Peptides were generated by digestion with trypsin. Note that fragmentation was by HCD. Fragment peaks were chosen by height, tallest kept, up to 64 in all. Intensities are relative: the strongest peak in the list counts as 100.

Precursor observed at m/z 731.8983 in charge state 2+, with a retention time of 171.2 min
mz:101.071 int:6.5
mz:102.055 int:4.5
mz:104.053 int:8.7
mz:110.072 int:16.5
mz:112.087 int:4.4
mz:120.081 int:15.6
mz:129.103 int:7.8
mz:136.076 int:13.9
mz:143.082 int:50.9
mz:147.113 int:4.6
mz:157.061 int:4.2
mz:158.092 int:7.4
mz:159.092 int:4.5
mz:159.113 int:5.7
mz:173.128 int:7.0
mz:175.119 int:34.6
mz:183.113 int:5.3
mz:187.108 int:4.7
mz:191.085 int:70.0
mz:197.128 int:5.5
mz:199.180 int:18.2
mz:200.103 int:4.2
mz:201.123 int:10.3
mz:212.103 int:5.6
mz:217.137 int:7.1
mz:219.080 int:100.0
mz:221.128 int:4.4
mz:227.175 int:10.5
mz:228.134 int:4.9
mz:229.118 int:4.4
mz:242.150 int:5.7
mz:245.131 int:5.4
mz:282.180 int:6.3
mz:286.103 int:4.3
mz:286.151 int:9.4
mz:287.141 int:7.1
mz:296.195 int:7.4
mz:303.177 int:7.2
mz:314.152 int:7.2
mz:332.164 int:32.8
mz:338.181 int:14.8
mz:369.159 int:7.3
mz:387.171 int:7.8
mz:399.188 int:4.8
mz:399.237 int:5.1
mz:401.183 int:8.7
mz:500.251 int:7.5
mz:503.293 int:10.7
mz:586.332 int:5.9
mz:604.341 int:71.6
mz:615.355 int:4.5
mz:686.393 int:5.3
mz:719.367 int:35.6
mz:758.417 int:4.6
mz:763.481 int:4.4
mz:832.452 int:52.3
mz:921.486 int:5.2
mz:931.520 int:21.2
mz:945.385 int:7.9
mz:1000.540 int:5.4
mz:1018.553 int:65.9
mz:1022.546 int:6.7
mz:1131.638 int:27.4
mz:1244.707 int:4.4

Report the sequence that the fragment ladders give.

The precursor at m/z 731.8983, charge 2+, has a neutral mass of 1461.782 Da.

y series (read from the C-terminus; start 19.018, water plus a proton):
y1 175.119: +156.101 = R
y2 303.177: +128.058 = Q
y4 503.293: +200.116 = a gap consistent with L/I + S, or T + V
y5 604.341: +101.048 = T
y6 719.367: +115.026 = D
y7 832.452: +113.085 = L/I
y8 931.520: +99.068 = V
y9 1018.553: +87.033 = S
y10 1131.638: +113.085 = L/I
Delta mass, final y ion to intact peptide (MH+): 331.15 = a gap that this step does not resolve

b fragments, read from the N-terminus, starting with one proton (1.007):
b2 219.080: +218.073 = a gap consistent with A + M(+15.99), or M + S
b3 332.164: +113.084 = L/I

That gives <gap 218.073>LLSVLDT<gap 200.116>QR; these steps do not settle the rest. Leu and Ile weigh the same, so both are written L.

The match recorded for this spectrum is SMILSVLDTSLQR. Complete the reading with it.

SM accounts for the 218.073 gap (calc. 218.073).
SL accounts for the 200.116 gap (calc. 200.116).
Total: 1461.786 Da calculated, 1461.782 Da from the precursor.

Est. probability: 99%
Annotation: Q immonium = 101.071, M immonium = 104.053, R-NH3 immonium = 112.087, y1-NH3 = 158.092, int(SV-CO) = 159.113, int(LS-CO) = 173.128, y1 = 175.119, int(LS-H2O) = 183.113, int(SV) = 187.108, a2 = 191.085, int(IL-CO) = 199.180, int(LS) = 201.123, int(MI-CO) = 217.137, b2 = 219.080, int(IL) = 227.175, int(LD) = 229.118, int(LQ) = 242.150, int(MI) = 245.131, y2-NH3 = 286.151, y2 = 303.177, b3-H2O = 314.152, b3 = 332.164, y3-NH3 = 399.237, y4 = 503.293, y5-H2O = 586.332, y5 = 604.341, y6 = 719.367, y7 = 832.452, y8 = 931.520, y9-H2O = 1000.540, y9 = 1018.553, y10 = 1131.638